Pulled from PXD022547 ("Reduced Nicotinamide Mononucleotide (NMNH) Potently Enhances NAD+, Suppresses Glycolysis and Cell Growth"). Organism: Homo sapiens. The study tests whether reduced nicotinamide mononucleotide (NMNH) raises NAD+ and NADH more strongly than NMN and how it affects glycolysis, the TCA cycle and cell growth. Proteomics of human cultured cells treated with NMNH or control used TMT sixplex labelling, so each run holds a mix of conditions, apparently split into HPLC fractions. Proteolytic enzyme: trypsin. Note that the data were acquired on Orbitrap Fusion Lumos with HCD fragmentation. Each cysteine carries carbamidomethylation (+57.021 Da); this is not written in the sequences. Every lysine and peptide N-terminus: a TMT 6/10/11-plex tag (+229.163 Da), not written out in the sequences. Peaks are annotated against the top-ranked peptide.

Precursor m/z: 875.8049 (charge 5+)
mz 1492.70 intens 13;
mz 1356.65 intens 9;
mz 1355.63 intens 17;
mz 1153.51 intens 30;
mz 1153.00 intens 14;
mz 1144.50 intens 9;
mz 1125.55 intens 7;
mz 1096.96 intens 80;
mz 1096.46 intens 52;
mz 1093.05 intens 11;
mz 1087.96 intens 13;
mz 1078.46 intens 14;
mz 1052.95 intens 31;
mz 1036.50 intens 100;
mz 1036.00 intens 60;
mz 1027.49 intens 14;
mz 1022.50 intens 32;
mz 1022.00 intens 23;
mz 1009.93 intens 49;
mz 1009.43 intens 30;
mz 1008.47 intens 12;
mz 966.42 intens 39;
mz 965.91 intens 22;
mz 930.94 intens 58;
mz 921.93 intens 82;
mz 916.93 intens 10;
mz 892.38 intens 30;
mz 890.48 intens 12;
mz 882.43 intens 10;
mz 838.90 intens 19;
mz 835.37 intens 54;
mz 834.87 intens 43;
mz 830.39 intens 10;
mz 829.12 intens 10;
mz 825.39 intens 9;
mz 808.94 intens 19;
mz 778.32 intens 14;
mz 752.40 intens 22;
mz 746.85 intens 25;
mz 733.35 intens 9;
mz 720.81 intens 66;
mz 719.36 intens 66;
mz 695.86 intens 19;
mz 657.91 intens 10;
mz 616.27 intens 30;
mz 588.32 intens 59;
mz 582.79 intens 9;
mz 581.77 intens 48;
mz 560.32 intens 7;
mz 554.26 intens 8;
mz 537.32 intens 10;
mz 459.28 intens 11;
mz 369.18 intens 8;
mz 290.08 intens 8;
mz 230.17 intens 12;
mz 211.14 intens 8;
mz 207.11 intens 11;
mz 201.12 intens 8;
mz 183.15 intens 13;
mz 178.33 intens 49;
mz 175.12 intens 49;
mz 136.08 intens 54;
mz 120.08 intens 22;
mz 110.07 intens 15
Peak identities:
* 1036.50 = b18++ iso1
* 921.93 = b16-H2O++
* 1096.96 = y17++ iso1
* 719.36 = b5
* 720.81 = y10++
* 1036.00 = b18++
* 588.32 = b4
* 930.94 = b16++
* 136.08 = immonium Y
* 835.37 = y12++ iso1
* 1096.46 = y17++
* 1009.93 = y15++ iso1
* 175.12 = y1
* 581.77 = y8++
* 834.87 = y12++
* 966.42 = y14++ iso1
* 1052.95 = y16++
* 892.38 = y13++
* 1153.51 = y18++ iso1
* 1009.43 = y15++
* 616.27 = y4
* 746.85 = b12++
* 965.91 = y14++
* 120.08 = immonium F
* 838.90 = b14++
* 1355.63 = b11
* 110.07 = immonium H
* 1153.00 = y18++
* 778.32 = y11++
* 183.15 = internal PL-CO
* 1087.96 = y17-NH3++
* 1492.70 = b12
* 230.17 = tag ion
* 1008.47 = b8-H2O
* 459.28 = b3
* 882.43 = b6
* 211.14 = internal PL
* 369.18 = internal PSPS
* 201.12 = internal VT
* 1125.55 = b9
* 560.32 = a4
Match: SAAEMYGSVTEHPSPSPLLSSSFDLDYDFQRDYYDR
How sure: almost certain, 99%
Elemental formula: C191[13C]4H281N46[15N]O66S | Theoretical neutral mass: 4373.9902 Da | Share of listed intensity explained: 80% | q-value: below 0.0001 | Measured neutral mass: 4373.988 Da